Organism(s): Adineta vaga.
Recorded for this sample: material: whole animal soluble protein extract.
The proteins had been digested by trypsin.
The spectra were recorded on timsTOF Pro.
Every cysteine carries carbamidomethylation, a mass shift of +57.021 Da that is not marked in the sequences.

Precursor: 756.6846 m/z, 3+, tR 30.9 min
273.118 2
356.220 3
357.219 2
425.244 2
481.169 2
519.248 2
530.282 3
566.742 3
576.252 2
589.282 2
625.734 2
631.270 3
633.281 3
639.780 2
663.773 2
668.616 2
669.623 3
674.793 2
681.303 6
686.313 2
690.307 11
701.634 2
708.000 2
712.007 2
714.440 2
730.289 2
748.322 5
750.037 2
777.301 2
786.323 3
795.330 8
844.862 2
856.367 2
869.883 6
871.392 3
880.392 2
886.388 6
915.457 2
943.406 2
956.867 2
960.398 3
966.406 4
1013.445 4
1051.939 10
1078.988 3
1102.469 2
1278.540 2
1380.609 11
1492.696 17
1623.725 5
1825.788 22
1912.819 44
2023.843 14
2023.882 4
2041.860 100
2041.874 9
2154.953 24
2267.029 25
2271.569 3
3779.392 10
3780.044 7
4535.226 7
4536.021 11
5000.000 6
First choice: LLESSDMLTQQHHNDQTDR
Probability correct: 99%
Formula: C91H146N30O36S
Precursor error: +3.7 ppm
Share of listed intensity explained: 59%
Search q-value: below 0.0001
What each peak is:
273.118 2 y2-NH3
356.220 3 b3
357.219 2 unknown
425.244 2 b4-H2O
481.169 2 unknown
519.248 2 y4
530.282 3 b5
566.742 3 y9-H2O(2+)
576.252 2 unknown
589.282 2 unknown
625.734 2 unknown
631.270 3 y10-NH3(2+)
633.281 3 unknown
639.780 2 y10(2+)
663.773 2 unknown
668.616 2 unknown
669.623 3 unknown
674.793 2 unknown
681.303 6 y11-H2O(2+)
686.313 2 unknown
690.307 11 y11(2+)
701.634 2 unknown
708.000 2 unknown
712.007 2 unknown
714.440 2 unknown
730.289 2 unknown
748.322 5 y6
750.037 2 unknown
777.301 2 unknown
786.323 3 unknown
795.330 8 unknown
844.862 2 unknown
856.367 2 unknown
869.883 6 y14(2+)
871.392 3 unknown
880.392 2 unknown
886.388 6 unknown
915.457 2 unknown
943.406 2 unknown
956.867 2 unknown
960.398 3 unknown
966.406 4 unknown
1013.445 4 unknown
1051.939 10 unknown
1078.988 3 unknown
1102.469 2 unknown
1278.540 2 unknown
1380.609 11 unknown
1492.696 17 y12
1623.725 5 y13
1825.788 22 y15
1912.819 44 y16
2023.843 14 y17-H2O
2023.882 4 unknown
2041.860 100 y17
2041.874 9 unknown
2154.953 24 y18
2267.029 25 unknown
2271.569 3 unknown
3779.392 10 unknown
3780.044 7 unknown
4535.226 7 unknown
4536.021 11 unknown
5000.000 6 unknown